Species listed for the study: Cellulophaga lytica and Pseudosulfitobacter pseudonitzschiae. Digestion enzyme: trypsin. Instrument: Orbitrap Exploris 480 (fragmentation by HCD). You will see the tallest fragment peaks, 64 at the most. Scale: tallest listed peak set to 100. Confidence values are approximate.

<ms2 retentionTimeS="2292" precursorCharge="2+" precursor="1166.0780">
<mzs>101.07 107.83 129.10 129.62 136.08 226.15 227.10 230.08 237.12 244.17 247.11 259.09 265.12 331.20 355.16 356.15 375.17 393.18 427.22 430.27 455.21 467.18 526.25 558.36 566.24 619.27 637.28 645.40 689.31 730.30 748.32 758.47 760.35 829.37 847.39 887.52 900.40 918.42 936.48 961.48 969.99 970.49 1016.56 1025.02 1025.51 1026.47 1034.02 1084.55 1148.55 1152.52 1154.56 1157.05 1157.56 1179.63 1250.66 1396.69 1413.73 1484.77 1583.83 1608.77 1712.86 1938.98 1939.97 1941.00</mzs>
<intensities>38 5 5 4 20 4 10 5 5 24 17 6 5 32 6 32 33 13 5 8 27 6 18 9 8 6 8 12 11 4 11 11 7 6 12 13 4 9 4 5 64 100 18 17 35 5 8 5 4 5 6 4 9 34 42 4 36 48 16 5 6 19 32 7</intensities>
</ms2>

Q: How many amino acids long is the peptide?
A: Number of residues: 20.

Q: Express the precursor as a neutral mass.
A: From (m/z − 1.00728) × 2 we get 2330.141 Da.

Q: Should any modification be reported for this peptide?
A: None.

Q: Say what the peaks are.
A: 244.17 = y2; 331.20 = y3; 430.27 = y4; 558.36 = y5; 645.40 = y6; 758.47 = y7; 887.52 = y8; 1016.56 = y9; 1179.63 = y10; 1250.66 = y11; 1413.73 = y12; 1484.77 = y13; 1583.83 = y14; 1712.86 = y15; 1938.98 = y17; 969.99 = y17 2+; 1034.02 = y18 2+; 1084.55 = y19 2+; 265.12 = b2; 393.18 = b3; 619.27 = b5; 748.32 = b6; 847.39 = b7; 918.42 = b8; 1152.52 = b10; 129.10 = y1-H2O; 226.15 = y2-H2O; 1396.69 = y12-NH3; 961.48 = y17-NH3 2+; 1025.02 = y18-H2O 2+; 1025.51 = y18-NH3 2+; 247.11 = b2-H2O; 375.17 = b3-H2O; 730.30 = b6-H2O; 829.37 = b7-H2O; 900.40 = b8-H2O; 237.12 = a2; 1157.05 = precursor-H2O 2+; 1157.56 = precursor-NH3 2+; 227.10 = internal PE; 259.09 = internal EE; 355.16 = internal QPE; 356.15 = internal PEE; 455.21 = internal PEEV; 526.25 = internal PEEVA; 689.31 = internal PEEVAY; 101.07 = imm. Q; 136.08 = imm. Y; 970.49 = y17 2+ iso1; 1939.97 = y17 iso1

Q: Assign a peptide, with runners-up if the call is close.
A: YTQPEEVAYAYEELSKVSPK (0.99)

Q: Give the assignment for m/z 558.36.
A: Peak m/z 558.36 -> y5: the last 5 residues (KVSPK), charge 1+.